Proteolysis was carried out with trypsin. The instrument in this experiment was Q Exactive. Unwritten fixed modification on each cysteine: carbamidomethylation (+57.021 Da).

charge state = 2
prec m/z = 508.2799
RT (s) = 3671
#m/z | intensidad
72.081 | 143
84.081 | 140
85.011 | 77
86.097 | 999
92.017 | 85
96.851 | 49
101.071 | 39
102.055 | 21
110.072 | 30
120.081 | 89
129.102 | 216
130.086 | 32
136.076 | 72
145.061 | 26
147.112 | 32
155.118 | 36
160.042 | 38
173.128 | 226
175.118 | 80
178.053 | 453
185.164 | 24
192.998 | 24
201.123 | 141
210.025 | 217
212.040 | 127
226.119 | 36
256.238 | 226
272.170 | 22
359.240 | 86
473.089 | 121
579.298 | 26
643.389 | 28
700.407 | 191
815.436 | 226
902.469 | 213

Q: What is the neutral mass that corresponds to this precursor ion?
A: M = (m/z − 1.00728) × 2 = 1014.545 Da.

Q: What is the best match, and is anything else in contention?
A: LSDGGNIALR (almost certain)

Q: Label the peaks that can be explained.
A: 86.097 [imm. L/I], 815.436 [y8], 173.128 [a2], 902.469 [y9], 700.407 [y7], 201.123 [b2], 359.240 [y3], 175.118 [y1], 643.389 [y6]